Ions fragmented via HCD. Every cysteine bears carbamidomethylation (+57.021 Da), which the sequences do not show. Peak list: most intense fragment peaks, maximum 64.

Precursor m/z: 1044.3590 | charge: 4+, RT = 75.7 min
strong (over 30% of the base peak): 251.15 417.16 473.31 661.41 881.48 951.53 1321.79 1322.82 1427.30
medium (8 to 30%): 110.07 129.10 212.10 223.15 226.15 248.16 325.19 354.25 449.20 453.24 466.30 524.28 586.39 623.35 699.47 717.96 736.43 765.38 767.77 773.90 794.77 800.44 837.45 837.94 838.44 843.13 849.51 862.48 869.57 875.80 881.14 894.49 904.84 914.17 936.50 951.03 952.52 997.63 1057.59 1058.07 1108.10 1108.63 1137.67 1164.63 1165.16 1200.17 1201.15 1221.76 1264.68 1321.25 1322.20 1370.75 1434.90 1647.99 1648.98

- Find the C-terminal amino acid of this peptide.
  That is threonine (T).

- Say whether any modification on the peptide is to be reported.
  No, none.

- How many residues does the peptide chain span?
  Peptide length = 39 residues.

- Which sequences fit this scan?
  HLQLAIRNDEELNKLLGGVTIAQGGVLPNIQAVLLPKKT, probability 0.99

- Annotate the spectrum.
  y2	248.16
y4	473.31
y5	586.39
y6	699.47
y8	869.57
y9	997.63
y12(2+)	661.41
y13	1434.90
y13(2+)	717.96
y16	1647.99
y23(2+)	1137.67
b2	251.15
b13(2+)	773.90
b14(2+)	837.94
b15(2+)	894.49
b16(2+)	951.03
b19(2+)	1057.59
b20(2+)	1108.10
b21(2+)	1164.63
b22(2+)	1200.17
b22(3+)	800.44
b23(3+)	843.13
b25(2+)	1321.25
b25(3+)	881.14
b26(2+)	1370.75
b26(3+)	914.17
b27(2+)	1427.30
b13-NH3(2+)	765.38
a2	223.15
internal-PN	212.10
internal-PK	226.15
internal-LPN	325.19
internal-PKK	354.25
internal-PNIQ	453.24
internal-PNIQA	524.28
internal-PNIQAV	623.35
imm H	110.07
b14(2+) M+1	838.44
b25(3+) M+1	881.48
b16(2+) M+1	951.53

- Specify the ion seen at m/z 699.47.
  Ion: y6. m/z: 699.47. Corresponds to the last 6 residues (LLPKKT), charge 1+.

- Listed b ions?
  b2, b13, b14, b15, b16, b19, b20, b21, b22, b23, b25, b26 and b27.

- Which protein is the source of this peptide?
  Histone H2A type 1-A (H2AC1, Q96QV6), residues 83 to 121; it is shared, with other genes numbering 1.

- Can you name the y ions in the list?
  y2, y4, y5, y6, y8, y9, y12, y13, y16 and y23.